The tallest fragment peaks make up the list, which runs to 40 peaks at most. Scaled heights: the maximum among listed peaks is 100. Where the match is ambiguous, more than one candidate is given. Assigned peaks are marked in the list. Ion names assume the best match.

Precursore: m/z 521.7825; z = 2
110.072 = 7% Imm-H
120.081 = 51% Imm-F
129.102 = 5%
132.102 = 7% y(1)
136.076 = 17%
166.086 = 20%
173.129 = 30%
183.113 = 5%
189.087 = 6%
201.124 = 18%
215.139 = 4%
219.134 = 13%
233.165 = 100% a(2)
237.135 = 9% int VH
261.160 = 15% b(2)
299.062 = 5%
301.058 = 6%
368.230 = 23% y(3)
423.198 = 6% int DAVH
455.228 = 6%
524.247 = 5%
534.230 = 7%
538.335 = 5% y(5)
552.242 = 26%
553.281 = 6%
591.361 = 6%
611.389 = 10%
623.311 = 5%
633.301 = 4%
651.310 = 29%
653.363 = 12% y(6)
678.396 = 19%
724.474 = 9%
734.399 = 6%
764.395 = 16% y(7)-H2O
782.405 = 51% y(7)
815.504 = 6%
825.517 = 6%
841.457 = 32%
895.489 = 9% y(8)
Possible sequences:
1. FIEDAVHVL: 99%
Modified residues: none
Chemical formula: C49H75N11O14
Mass error: +0.9 ppm
Share of listed intensity explained: 50%
Backbone bonds with an ion: 6 of 8
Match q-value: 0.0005
From protein: Ankyrin repeat and IBR domain-containing protein 1 (ANKIB1, Q9P2G1)
Location: 645-653
Taxon: Homo sapiens
Measured neutral mass: 1041.550 Da

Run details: The sample is from Homo sapiens. Sample details: extract: HLA-I bound peptides (immunoprecipitation). No enzymatic digestion preceded the measurement of these peptides. Acquired on Orbitrap Fusion Lumos with HCD.